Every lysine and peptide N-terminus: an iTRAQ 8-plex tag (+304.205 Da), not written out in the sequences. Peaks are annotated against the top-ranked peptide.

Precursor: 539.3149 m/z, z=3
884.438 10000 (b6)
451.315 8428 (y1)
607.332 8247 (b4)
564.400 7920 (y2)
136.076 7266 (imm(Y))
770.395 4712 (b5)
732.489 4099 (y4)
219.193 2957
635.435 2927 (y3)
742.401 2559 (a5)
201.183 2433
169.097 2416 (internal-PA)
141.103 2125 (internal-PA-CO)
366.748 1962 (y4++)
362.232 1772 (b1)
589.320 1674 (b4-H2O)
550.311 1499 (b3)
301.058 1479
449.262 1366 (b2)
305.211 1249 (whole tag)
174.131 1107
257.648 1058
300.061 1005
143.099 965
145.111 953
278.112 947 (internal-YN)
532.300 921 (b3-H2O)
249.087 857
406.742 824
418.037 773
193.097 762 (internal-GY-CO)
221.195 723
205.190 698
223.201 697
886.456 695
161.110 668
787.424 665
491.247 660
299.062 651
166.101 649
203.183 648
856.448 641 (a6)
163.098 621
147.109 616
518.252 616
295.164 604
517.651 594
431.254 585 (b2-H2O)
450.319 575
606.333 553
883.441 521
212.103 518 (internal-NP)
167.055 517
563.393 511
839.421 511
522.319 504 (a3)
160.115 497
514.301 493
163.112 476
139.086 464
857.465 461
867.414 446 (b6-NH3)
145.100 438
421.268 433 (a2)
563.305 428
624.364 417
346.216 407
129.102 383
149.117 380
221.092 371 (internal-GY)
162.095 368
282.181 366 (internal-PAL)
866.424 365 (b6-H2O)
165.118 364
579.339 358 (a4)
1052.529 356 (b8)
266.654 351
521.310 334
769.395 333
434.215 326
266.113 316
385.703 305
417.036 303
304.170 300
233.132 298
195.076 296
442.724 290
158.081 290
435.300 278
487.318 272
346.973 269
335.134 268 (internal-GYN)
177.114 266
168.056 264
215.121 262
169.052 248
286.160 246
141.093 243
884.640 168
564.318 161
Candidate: GSTGYNPALK 99%
Calculated mass: 1614.9191 Da; Share of listed intensity explained: 66%; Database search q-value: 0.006; Measured neutral mass: 1614.923 Da

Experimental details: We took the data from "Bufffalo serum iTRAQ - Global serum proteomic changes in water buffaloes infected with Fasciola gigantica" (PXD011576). Material from Bos taurus was analysed. Experimental condition: material: serum; extract: abundant protein depletion (ProteoMiner), tryptic peptides. Digestion of the proteins employed trypsin. Precursors were fragmented using HCD; instrument: LTQ Orbitrap.